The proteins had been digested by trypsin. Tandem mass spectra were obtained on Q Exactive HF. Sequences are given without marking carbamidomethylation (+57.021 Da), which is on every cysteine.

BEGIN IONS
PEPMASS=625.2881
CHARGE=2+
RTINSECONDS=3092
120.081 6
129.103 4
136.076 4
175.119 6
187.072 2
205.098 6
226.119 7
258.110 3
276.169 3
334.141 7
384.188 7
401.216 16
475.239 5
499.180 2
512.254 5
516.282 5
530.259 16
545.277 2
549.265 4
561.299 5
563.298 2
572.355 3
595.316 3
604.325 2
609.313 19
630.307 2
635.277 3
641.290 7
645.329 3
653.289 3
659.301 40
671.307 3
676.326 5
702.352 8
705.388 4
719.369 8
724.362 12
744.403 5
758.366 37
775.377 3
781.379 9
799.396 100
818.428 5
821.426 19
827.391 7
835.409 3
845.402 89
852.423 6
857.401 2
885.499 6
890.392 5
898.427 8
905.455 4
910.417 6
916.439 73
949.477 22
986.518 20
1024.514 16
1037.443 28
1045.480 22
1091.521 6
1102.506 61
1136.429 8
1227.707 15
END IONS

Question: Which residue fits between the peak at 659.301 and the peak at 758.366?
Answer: Spacing 99.065 -> valine (V), residue mass 99.068.

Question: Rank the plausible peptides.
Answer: FGEASVEEPER [almost certain, 99%]

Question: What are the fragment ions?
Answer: 120.081: imm. F; 175.119: y1; 187.072: internal GE; 205.098: b2; 258.110: internal GEA; 334.141: b3; 384.188: y3-NH3; 401.216: y3; 530.259: y4; 641.290: y5-H2O; 659.301: y5; 758.366: y6; 827.391: y7-H2O; 845.402: y7; 898.427: y8-H2O; 916.439: y8; 1045.480: y9; 1102.506: y10